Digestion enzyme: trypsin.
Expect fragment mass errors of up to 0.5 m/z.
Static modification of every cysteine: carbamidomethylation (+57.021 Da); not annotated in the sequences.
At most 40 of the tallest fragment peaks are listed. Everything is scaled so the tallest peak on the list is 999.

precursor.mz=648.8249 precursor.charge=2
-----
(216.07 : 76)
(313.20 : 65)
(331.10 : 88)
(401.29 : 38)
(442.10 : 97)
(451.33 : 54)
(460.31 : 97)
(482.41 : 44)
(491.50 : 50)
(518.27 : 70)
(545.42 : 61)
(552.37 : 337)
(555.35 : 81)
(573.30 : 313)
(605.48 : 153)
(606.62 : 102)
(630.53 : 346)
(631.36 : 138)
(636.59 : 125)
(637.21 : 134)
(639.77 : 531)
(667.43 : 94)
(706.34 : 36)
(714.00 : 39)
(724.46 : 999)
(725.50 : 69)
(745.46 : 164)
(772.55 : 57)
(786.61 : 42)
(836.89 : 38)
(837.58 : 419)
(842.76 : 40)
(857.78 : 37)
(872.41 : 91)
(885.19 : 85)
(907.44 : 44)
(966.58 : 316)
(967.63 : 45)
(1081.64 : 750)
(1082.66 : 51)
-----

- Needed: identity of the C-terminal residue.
  R (arginine).

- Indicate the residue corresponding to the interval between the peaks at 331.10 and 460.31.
  The difference is 129.21, which corresponds to glutamate (E), residue mass 129.04.

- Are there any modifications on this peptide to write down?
  No, there is none to report.

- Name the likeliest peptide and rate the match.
  - SKDEIGDTIYR	99%

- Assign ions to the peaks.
  313.20 b3-H2O; 331.10 b3; 451.33 y3; 460.31 b4; 545.42 a5; 552.37 y4; 555.35 b5-H2O; 573.30 b5; 605.48 y10++; 630.53 b6; 631.36 b6 M+1; 639.77 prec-H2O++; 667.43 y5; 706.34 y6-H2O; 724.46 y6; 725.50 y6 M+1; 745.46 b7; 837.58 y7; 966.58 y8; 967.63 y8 M+1; 1081.64 y9; 1082.66 y9 M+1

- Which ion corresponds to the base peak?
  m/z 724.46 is assigned as y6, that is, the last 6 residues (GDTIYR), charge 1+.